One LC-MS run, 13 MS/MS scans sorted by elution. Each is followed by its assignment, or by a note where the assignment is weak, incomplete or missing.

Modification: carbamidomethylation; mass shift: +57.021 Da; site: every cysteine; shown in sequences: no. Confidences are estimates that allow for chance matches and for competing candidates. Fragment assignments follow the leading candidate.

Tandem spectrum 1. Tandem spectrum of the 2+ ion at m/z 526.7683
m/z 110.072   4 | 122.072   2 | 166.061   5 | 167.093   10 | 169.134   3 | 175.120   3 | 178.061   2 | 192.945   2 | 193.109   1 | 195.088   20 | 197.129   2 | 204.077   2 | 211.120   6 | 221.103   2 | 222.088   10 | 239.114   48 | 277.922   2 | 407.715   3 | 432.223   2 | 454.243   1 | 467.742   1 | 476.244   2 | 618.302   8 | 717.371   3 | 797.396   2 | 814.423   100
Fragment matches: 110.072 immonium H | 169.134 int. PV-CO | 175.120 y1 | 197.129 int. PV | 211.120 a2 | 221.103 b2-H2O | 239.114 b2 | 407.715 y7²⁺ | 432.223 y4 | 454.243 int. PVWA | 476.244 y8²⁺ | 618.302 y5 | 717.371 y6 | 797.396 y7-NH3 | 814.423 y7
What it could be:
* THPVWAGER: 99%
Chemical formula: C47H69N15O13; Explained intensity: 77%; Bonds covered: 6 of 8; Taxon: Homo sapiens; Precursor neutral mass: 1051.522 Da; Residues the ladder does not order: A6-E8

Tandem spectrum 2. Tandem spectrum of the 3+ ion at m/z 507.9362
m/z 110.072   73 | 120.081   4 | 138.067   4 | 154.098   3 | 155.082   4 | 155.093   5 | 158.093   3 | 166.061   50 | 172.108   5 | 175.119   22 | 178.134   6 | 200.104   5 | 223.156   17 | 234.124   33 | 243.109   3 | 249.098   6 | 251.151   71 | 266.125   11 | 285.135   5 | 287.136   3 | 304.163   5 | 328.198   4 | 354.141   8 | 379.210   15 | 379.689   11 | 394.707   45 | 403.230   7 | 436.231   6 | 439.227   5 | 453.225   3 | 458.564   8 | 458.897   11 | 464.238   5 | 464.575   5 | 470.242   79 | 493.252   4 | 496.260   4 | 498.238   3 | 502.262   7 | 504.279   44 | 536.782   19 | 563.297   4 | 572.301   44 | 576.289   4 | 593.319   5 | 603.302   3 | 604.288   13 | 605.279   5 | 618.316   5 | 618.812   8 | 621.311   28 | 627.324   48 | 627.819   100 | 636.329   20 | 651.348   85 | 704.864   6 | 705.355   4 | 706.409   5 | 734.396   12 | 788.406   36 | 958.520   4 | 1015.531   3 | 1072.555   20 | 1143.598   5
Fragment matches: 110.072 immonium H | 120.081 immonium F | 158.093 y1-NH3 | 172.108 int. QA-CO | 175.119 y1 | 200.104 int. QA | 223.156 a2 | 243.109 int. AGGG | 251.151 b2 | 266.125 int. HQ | 285.135 int. HF | 287.136 y2-NH3 | 304.163 y2 | 379.210 b3 | 394.707 y6²⁺ | 403.230 y3 | 436.231 b9²⁺ | 470.242 y13³⁺ | 502.262 p-NH3³⁺ | 504.279 y4 | 536.782 y10²⁺ | 563.297 y11-H2O²⁺ | 572.301 y11²⁺ | 593.319 a7 | 603.302 b7-H2O | 604.288 b7-NH3 | 621.311 b7 | 627.324 y12-H2O²⁺ | 627.819 y12-NH3²⁺ | 636.329 y12²⁺ | 651.348 y5 | 704.864 y13²⁺ | 734.396 b8 | 788.406 y6 | 958.520 y8 | 1015.531 y9 | 1072.555 y10 | 1143.598 y11
What it could be:
* IHQAGGGIHFTVER: 99%
Chemical formula: C67H104N22O19; Explained intensity: 81%; Bonds covered: 13 of 13; Taxon: Homo sapiens; Precursor neutral mass: 1520.787 Da; Residues the ladder does not order: none

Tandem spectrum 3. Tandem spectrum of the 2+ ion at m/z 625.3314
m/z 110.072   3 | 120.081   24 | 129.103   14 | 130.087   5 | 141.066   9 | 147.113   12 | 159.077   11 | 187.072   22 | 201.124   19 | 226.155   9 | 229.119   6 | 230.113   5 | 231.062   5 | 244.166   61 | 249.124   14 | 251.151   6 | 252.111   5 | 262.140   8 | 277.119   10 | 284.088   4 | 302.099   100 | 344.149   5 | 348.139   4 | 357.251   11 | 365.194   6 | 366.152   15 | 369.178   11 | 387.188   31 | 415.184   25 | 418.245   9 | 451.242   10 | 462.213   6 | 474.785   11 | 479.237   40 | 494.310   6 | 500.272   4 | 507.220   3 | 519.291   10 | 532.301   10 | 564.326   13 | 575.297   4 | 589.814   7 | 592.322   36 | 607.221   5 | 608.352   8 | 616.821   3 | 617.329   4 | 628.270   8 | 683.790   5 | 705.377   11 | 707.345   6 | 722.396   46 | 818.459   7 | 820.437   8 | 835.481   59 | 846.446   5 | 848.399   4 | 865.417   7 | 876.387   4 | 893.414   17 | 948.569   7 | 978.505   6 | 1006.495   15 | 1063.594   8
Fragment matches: 110.072 immonium H | 129.103 y1-H2O | 130.087 y1-NH3 | 147.113 y1 | 159.077 a2 | 187.072 b2 | 201.124 int. DI-CO | 226.155 y2-H2O | 229.119 int. DI | 231.062 int. DD | 244.166 y2 | 251.151 int. HL | 252.111 int. NH | 284.088 b3-H2O | 302.099 b3 | 344.149 int. DDI | 357.251 y3 | 365.194 int. NHL | 366.152 int. NNH | 387.188 a4 | 415.184 b4 | 418.245 y7²⁺ | 474.785 y8²⁺ | 479.237 int. INNH | 494.310 y4 | 532.301 y9²⁺ | 589.814 y10²⁺ | 608.352 y5 | 616.821 p-NH3²⁺ | 722.396 y6 | 818.459 y7-NH3 | 835.481 y7 | 865.417 a8 | 876.387 b8-NH3 | 893.414 b8 | 948.569 y8 | 978.505 a9 | 1006.495 b9 | 1063.594 y9
What it could be:
* ADDIINNHLPK: 99%
Chemical formula: C54H88N16O18; Explained intensity: 74%; Bonds covered: 10 of 10; Taxon: Homo sapiens; Precursor neutral mass: 1248.648 Da; Residues the ladder does not order: none

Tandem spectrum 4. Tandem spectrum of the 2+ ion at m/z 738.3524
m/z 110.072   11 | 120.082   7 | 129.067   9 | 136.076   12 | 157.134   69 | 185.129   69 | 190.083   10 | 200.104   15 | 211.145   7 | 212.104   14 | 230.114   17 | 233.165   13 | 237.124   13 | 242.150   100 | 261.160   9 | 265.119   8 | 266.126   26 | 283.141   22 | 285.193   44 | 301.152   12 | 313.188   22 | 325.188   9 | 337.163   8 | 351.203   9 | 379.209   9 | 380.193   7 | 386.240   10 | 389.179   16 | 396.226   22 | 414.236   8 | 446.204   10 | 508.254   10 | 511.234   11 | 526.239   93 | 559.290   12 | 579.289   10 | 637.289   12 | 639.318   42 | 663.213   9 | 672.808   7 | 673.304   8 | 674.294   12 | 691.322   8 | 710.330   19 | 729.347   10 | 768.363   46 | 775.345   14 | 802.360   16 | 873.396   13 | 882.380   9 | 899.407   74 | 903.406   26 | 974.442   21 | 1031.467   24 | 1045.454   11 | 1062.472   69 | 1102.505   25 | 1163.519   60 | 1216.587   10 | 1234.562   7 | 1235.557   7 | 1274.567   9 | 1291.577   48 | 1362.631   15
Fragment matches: 110.072 immonium H | 129.067 int. AG | 136.076 immonium Y | 157.134 a2 | 185.129 b2 | 190.083 y3 | 200.104 int. QA | 212.104 int. GAT-H2O | 230.114 int. GAT | 237.124 int. TY-CO | 242.150 b3 | 265.119 int. TY | 266.126 int. HQ | 285.193 a4 | 301.152 int. AGAT | 313.188 b4 | 337.163 int. HQA | 379.209 int. IHQ | 380.193 int. EIH | 386.240 a5 | 389.179 y5 | 396.226 b5-H2O | 414.236 b5 | 508.254 int. EIHQ | 511.234 int. MEIH | 526.239 y6 | 559.290 b6-H2O | 637.289 y13-H2O²⁺ | 639.318 y7 | 672.808 y14-H2O²⁺ | 673.304 y14-NH3²⁺ | 729.347 p-H2O²⁺ | 768.363 y8 | 882.380 y9-NH3 | 899.407 y9 | 1045.454 y10-NH3 | 1062.472 y10 | 1163.519 y11 | 1234.562 y12 | 1235.557 y12 isotope | 1291.577 y13
What it could be:
* LAGATYMEIHQAGGG: 99%
Chemical formula: C63H98N18O21S; Explained intensity: 77%; Bonds covered: 10 of 14; Taxon: Homo sapiens; Precursor neutral mass: 1474.690 Da; Residues the ladder does not order: L1-A2, Q11-A12

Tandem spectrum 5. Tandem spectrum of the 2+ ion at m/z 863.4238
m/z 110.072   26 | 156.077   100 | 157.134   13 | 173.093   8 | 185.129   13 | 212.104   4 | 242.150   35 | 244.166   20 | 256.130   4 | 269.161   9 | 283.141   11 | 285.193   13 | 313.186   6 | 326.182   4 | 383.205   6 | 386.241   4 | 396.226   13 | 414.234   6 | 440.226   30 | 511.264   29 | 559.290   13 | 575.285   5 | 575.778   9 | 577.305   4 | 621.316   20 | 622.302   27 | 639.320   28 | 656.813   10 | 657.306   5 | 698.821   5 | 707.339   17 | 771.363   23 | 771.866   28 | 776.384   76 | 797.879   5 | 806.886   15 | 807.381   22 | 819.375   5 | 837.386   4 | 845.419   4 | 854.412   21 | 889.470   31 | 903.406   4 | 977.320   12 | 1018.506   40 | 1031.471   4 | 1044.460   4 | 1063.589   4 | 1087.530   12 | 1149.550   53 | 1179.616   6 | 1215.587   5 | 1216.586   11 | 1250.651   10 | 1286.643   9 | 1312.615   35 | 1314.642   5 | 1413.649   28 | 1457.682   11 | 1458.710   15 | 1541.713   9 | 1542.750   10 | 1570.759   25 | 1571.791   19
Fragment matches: 110.072 immonium H | 156.077 y1 | 157.134 a2 | 173.093 int. AT | 185.129 b2 | 242.150 b3 | 269.161 y2 | 285.193 a4 | 313.186 b4 | 326.182 y3 | 383.205 y4 | 386.241 a5 | 396.226 b5-H2O | 414.234 b5 | 440.226 y5 | 511.264 y6 | 559.290 b6-H2O | 575.285 y11²⁺ | 577.305 b6 | 622.302 y7-NH3 | 639.320 y7 | 656.813 y12²⁺ | 698.821 y13-NH3²⁺ | 707.339 y13²⁺ | 771.363 y15²⁺ | 771.866 y15²⁺ isotope | 776.384 y8 | 797.879 y16-H2O²⁺ | 806.886 y16²⁺ | 807.381 y16²⁺ isotope | 819.375 b8-H2O | 837.386 b8 | 854.412 p-H2O²⁺ | 889.470 y9 | 1018.506 y10 | 1087.530 b10 | 1149.550 y11 | 1215.587 b11 | 1286.643 b12 | 1312.615 y12 | 1413.649 y13 | 1457.682 b15 | 1541.713 y15 | 1570.759 b16
What it could be:
* LAGATYMEIHQAGGGIH: 99%
Chemical formula: C75H116N22O23S; Explained intensity: 83%; Bonds covered: 16 of 16; Taxon: Homo sapiens; Precursor neutral mass: 1724.833 Da; Residues the ladder does not order: none

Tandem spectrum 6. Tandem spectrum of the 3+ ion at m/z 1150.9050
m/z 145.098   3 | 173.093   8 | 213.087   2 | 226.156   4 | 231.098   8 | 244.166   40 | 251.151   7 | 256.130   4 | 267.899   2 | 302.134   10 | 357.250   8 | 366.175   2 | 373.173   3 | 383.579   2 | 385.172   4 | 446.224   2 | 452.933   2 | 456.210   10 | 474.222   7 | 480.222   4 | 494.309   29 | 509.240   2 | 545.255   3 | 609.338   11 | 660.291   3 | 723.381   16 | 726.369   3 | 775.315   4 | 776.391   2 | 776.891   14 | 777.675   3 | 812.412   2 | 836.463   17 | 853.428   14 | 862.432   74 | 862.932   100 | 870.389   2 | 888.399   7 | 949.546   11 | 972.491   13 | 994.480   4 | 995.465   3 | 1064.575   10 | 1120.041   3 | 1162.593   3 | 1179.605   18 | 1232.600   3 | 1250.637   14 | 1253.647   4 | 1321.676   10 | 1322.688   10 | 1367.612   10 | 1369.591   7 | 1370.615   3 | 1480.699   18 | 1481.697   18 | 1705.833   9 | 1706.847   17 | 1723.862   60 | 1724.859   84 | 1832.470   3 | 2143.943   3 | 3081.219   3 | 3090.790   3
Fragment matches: 145.098 int. AT-CO | 173.093 int. AT | 213.087 int. TE-H2O | 226.156 y2-H2O | 231.098 int. TE | 244.166 y2 | 251.151 int. HL | 302.134 int. ATE | 357.250 y3 | 373.173 int. ATEA | 480.222 int. INN[Deamidated]H | 494.309 y4 | 609.338 y5 | 723.381 y6 | 776.391 y14²⁺ | 836.463 y7 | 853.428 y16-H2O²⁺ | 862.432 y16²⁺ | 862.932 y16²⁺ isotope | 949.546 y8 | 994.480 b10 | 1064.575 y9 | 1179.605 y10 | 1250.637 y11 | 1321.676 y12 | 1322.688 y12 isotope | 1705.833 y16-H2O | 1706.847 y16-NH3 | 1723.862 y16 | 1724.859 y16 isotope
What it could be:
* IGISATYCGAHSVPKGKTATEAADDIINN[Deamidated]HLPK: 90%
Chemical formula: C149H240N42O50S; Explained intensity: 78%; Bonds covered: 14 of 32; Taxon: Homo sapiens; Precursor neutral mass: 3449.693 Da; Residues the ladder does not order: I1-A10, H11-K17, T18-A19, T20-E21, P32-K33

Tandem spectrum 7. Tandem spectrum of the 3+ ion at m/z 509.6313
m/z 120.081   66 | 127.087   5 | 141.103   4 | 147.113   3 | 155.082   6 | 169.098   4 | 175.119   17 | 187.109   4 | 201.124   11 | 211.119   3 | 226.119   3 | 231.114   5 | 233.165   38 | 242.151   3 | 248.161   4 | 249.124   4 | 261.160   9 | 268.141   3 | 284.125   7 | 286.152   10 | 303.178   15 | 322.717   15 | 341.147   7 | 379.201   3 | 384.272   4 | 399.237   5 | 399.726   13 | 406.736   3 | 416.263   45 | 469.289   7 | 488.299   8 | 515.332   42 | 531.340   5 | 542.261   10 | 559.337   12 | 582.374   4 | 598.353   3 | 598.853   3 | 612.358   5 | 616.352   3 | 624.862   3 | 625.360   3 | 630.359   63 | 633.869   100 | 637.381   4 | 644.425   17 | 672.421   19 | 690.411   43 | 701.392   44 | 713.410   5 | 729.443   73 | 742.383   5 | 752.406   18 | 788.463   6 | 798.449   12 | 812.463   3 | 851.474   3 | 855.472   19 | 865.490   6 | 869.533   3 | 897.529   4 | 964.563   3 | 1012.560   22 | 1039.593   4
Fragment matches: 120.081 immonium F | 127.087 int. GP-CO | 141.103 int. PA-CO | 155.082 int. GP | 169.098 int. PA | 175.119 y1 | 226.119 int. GPA | 233.165 int. FI-CO | 242.151 int. IQ | 261.160 int. FI | 284.125 int. PAD | 286.152 y2-NH3 | 303.178 y2 | 341.147 int. GPAD | 399.237 y3-NH3 | 399.726 y7²⁺ | 416.263 y3 | 515.332 y4 | 630.359 y5 | 701.392 y6 | 798.449 y7 | 855.472 y8 | 869.533 a9 | 897.529 b9 | 1039.593 y10
What it could be:
* [Acetyl]-GFIKAIGPADVIQR: 90%
Chemical formula: C70H115N19O19; Explained intensity: 50%; Bonds covered: 9 of 13; Taxon: Homo sapiens; Precursor neutral mass: 1525.872 Da; Residues the ladder does not order: G1-K4, A5-I6

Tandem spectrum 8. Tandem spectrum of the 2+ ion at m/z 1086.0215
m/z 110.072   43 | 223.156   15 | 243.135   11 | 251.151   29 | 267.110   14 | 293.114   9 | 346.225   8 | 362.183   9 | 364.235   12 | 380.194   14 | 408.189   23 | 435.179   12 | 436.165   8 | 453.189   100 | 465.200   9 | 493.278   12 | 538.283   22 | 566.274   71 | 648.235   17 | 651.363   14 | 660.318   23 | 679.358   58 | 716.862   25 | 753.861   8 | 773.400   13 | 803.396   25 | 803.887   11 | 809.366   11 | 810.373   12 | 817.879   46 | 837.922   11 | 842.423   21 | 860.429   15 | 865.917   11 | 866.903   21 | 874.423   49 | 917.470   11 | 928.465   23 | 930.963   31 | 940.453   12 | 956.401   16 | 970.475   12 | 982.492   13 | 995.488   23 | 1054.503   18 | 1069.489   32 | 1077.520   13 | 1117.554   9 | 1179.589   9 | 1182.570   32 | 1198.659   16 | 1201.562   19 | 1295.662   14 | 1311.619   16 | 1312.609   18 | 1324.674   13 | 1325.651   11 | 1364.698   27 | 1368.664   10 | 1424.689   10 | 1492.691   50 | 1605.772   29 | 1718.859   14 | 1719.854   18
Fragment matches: 110.072 immonium H | 223.156 int. HL-CO | 243.135 int. EL | 251.151 int. HL | 267.110 int. EH | 293.114 y2-H2O | 362.183 int. EHL-H2O | 364.235 int. HLI | 380.194 int. EHL | 435.179 b3-H2O | 453.189 b3 | 493.278 int. EHLI | 538.283 a4 | 566.274 b4 | 651.363 a5 | 679.358 b5 | 803.396 y6 | 809.366 b13-NH3²⁺ | 817.879 b13²⁺ | 842.423 b6 | 865.917 b14-NH3²⁺ | 874.423 b14²⁺ | 928.465 y15²⁺ | 930.963 b15²⁺ | 940.453 y7 | 970.475 b7 | 995.488 b16²⁺ | 1054.503 y9 | 1077.520 p-NH3²⁺ | 1117.554 b8 | 1201.562 y10 | 1311.619 y11-H2O | 1312.609 y11-NH3 | 1368.664 b11 | 1492.691 y12 | 1605.772 y13 | 1718.859 y14 | 1719.854 y14 isotope
What it could be:
* WEHLIYQFGGHHELIEY: 99%
Chemical formula: C104H139N25O27; Explained intensity: 69%; Bonds covered: 13 of 16; Taxon: Homo sapiens; Precursor neutral mass: 2170.028 Da; Residues the ladder does not order: W1-E2, H12-E13

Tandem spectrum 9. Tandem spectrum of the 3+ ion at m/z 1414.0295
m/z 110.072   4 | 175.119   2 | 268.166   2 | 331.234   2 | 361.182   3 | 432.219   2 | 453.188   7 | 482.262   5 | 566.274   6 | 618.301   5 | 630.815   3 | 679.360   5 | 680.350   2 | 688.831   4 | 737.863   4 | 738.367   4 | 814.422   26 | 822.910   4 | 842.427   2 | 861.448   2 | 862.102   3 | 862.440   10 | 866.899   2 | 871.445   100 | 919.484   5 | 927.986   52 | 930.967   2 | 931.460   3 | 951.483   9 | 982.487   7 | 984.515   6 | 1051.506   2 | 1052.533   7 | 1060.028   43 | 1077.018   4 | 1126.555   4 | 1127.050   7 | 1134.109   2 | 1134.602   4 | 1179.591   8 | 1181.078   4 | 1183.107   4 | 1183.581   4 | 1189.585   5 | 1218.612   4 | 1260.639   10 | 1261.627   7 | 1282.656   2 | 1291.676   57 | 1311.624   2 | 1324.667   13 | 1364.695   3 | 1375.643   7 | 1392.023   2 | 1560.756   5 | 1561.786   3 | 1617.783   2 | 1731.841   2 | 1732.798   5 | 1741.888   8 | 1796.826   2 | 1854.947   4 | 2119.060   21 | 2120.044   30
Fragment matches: 110.072 immonium H | 175.119 y1 | 268.166 int. LPG | 361.182 y3 | 432.219 y4 | 482.262 int. PGLVD | 618.301 y5 | 630.815 y11²⁺ | 737.863 y13²⁺ | 738.367 y13²⁺ isotope | 814.422 y7 | 822.910 y15²⁺ | 862.440 y16-H2O²⁺ | 871.445 y16²⁺ | 919.484 y17-NH3²⁺ | 927.986 y17²⁺ | 951.483 y8 | 984.515 y18²⁺ | 1052.533 y9 | 1189.585 y10 | 1260.639 y11 | 1375.643 y12 | 1741.888 y16 | 1854.947 y17
What it could be:
* QRQFSGETFEEIIDCSGKCILPGLVDAHTHPVWAGER: 90%
Chemical formula: C185H283N53O58S2; Explained intensity: 50%; Bonds covered: 15 of 36; Taxon: Homo sapiens; Precursor neutral mass: 4239.067 Da; Residues the ladder does not order: Q1-C19, G23-L24, P31-V32, G35-E36

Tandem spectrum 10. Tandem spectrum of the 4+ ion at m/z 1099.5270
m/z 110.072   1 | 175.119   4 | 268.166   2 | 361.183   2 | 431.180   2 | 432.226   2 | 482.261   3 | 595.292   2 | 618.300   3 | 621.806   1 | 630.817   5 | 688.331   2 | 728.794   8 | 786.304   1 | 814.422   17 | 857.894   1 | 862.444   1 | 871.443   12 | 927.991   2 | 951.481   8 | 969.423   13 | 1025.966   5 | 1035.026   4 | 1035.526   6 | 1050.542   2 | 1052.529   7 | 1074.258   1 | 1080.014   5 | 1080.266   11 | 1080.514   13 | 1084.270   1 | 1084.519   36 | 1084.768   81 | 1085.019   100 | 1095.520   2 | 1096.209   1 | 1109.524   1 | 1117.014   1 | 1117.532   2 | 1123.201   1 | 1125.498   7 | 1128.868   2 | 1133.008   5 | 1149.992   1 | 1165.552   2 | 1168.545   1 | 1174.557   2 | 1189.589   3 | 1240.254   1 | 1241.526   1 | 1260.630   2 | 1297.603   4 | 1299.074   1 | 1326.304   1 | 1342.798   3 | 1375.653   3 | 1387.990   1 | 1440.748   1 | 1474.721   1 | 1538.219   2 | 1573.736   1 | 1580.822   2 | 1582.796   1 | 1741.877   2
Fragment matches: 110.072 immonium H | 175.119 y1 | 361.183 y3 | 595.292 y10²⁺ | 618.300 y5 | 621.806 y11-H2O²⁺ | 630.817 y11²⁺ | 688.331 y12²⁺ | 814.422 y7 | 862.444 y16-H2O²⁺ | 871.443 y16²⁺ | 927.991 y17²⁺ | 951.481 y8 | 1052.529 y9 | 1189.589 y10 | 1260.630 y11 | 1375.653 y12 | 1474.721 y13 | 1741.877 y16
What it could be:
* [Acetyl]-IQRQFSGETFEEIIDCSGKCILPGLVDAHTHPVWAGER: 90%
Chemical formula: C193H296N54O60S2; Explained intensity: 19%; Bonds covered: 12 of 37; Taxon: Homo sapiens; Precursor neutral mass: 4394.079 Da; Residues the ladder does not order: I1-I21, P23-L25, P32-V33, W34-A35, G36-E37

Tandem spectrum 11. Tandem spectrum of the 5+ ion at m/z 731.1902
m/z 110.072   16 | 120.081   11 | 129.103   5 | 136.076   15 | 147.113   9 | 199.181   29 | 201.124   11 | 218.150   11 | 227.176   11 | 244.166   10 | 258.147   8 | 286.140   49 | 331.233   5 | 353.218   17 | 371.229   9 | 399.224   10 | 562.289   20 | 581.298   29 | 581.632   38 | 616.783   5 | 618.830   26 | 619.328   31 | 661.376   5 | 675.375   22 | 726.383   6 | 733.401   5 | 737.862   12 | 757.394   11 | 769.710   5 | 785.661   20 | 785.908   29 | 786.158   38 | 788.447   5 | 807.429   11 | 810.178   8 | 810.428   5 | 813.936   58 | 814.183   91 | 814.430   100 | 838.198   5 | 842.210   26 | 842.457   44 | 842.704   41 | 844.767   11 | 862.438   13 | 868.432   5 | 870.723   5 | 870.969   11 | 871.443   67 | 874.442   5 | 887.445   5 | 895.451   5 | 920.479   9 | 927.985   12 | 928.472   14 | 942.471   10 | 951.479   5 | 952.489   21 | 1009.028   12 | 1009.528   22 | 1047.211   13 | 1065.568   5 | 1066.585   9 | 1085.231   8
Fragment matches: 110.072 immonium H | 120.081 immonium F | 129.103 y1-H2O | 136.076 immonium Y | 147.113 y1 | 201.124 y2-NH3 | 218.150 y2 | 258.147 a3 | 286.140 b3 | 331.233 y3 | 371.229 a4 | 399.224 b4 | 619.328 b11-H2O²⁺ | 733.401 y13²⁺ | 862.438 y15-NH3²⁺ | 870.969 y15²⁺ | 952.489 y16²⁺ | 1009.028 y17²⁺ | 1009.528 y25³⁺ | 1047.211 y26³⁺ | 1065.568 y18²⁺
What it could be:
* GDLIIINSSRWEHLIYQFGGHHELIEYVIAK with an M+1 precursor: 90%
Chemical formula: C170H256N44O46; Explained intensity: 24%; Bonds covered: 12 of 30; Taxon: Homo sapiens; Precursor neutral mass: 3650.915 Da (M+1 peak); Residues the ladder does not order: G1-L3, N7-H13, Q17-F18, G19-V28

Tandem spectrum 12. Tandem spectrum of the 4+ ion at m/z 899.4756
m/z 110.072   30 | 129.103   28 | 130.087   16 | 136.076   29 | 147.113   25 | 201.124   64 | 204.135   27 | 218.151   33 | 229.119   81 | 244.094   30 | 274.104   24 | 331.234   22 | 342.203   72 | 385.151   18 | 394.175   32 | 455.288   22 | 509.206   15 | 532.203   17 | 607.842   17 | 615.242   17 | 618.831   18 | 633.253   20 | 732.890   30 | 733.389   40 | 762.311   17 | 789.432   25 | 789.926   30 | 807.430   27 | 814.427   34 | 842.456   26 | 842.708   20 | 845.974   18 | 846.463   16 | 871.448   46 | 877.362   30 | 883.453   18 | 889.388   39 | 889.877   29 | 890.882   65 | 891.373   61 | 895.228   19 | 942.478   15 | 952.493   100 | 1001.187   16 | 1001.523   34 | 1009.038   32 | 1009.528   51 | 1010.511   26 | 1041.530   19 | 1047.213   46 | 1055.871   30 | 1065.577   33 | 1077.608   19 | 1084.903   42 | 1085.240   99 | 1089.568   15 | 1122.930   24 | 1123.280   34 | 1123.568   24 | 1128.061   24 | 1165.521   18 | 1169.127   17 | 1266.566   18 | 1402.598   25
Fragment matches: 110.072 immonium H | 129.103 y1-H2O | 130.087 y1-NH3 | 136.076 immonium Y | 147.113 y1 | 201.124 a2 | 218.151 y2 | 229.119 b2 | 331.234 y3 | 342.203 b3 | 455.288 b4 | 607.842 y10²⁺ | 732.890 b12²⁺ | 733.389 y13²⁺ | 789.432 b13²⁺ | 845.974 b14²⁺ | 942.478 y23³⁺ | 952.493 y16²⁺ | 1001.187 b25³⁺ | 1001.523 b25³⁺ isotope | 1009.038 y17²⁺ | 1009.528 y25³⁺ | 1047.213 y26³⁺ | 1065.577 y18²⁺ | 1077.608 y9 | 1084.903 y27³⁺ | 1085.240 y27³⁺ isotope
What it could be:
* DLIIINSSRWEHLIYQFGGHHELIEYVIAK with an M+1 precursor: 50%
* DLIIIN[Deamidated]SSRWEHLIYQFGGHHELIEYVIAK: 35%
* DLIIINSSRWEHLIYQ[Deamidated]FGGHHELIEYVIAK: 5%
Taxon: Homo sapiens; Precursor neutral mass: 3593.873 Da (M+1 peak)

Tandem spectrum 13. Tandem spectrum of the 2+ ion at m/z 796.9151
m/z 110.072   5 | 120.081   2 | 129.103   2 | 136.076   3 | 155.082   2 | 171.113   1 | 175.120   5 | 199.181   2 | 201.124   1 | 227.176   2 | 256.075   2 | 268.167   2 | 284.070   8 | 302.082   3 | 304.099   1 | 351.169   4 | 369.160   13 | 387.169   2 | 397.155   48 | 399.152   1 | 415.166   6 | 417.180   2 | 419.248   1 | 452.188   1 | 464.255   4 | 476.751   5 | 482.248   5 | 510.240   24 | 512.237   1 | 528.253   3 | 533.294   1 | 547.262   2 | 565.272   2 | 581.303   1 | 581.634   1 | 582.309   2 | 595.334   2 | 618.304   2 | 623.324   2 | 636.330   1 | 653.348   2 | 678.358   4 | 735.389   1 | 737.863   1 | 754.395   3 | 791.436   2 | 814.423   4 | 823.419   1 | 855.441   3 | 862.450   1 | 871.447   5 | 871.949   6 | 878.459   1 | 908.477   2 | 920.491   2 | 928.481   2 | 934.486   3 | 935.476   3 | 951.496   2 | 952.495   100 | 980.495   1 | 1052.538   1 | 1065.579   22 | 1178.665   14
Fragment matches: 110.072 immonium H | 129.103 y1-H2O | 199.181 int. LL-CO | 227.176 int. LL | 476.751 y8²⁺ | 533.294 y9²⁺ | 754.395 y6 | 855.441 y7 | 934.486 y8-H2O | 935.476 y8-NH3 | 952.495 y8 | 1065.579 y9 | 1178.665 y10
What it could be:
* [Carbamyl]-EELLLPTPLEMHK: 90%
Chemical formula: C71H117N17O22S; Explained intensity: 45%; Bonds covered: 5 of 12; Taxon: Homo sapiens; Precursor neutral mass: 1591.816 Da; Residues the ladder does not order: E1-L3, P8-K13

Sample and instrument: Organism of origin: Homo sapiens. Fragmentation type: HCD.